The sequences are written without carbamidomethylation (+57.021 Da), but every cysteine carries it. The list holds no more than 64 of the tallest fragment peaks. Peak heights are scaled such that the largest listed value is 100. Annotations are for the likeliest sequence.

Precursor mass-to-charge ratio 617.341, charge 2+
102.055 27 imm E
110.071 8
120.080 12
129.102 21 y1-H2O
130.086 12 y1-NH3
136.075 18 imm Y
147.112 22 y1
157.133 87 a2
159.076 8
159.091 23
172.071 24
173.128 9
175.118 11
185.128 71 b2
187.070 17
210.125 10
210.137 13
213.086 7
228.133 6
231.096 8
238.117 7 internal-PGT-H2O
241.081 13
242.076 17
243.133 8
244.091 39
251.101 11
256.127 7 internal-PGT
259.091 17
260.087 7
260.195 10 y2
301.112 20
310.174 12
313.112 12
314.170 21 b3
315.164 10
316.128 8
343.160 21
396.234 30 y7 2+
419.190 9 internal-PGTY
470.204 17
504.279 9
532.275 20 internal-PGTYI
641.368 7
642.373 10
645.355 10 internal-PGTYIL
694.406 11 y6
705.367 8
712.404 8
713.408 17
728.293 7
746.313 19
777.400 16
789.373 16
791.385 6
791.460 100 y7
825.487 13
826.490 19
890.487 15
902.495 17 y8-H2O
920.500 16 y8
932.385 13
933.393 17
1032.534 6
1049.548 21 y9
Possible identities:
* ALEEPGTYILK (99%)
Matched intensity: 48%
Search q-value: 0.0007
From protein: Filamin-A-like (LOC116305872, A0A6P8IWE9)
Protein positions: 2896-2906
Measured neutral mass: 1232.667 Da
Specificity: one end was not made by the enzyme

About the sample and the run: Biological source: Actinia fragacea. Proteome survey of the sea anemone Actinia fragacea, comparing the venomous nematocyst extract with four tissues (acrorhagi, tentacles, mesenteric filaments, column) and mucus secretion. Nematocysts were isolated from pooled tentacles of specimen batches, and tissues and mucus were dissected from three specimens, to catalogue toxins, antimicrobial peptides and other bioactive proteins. Experimental condition: extract: SDT buffer protein extract, trypsin digest. Enzyme used for proteolysis: trypsin. The instrument in this experiment was Q Exactive HF.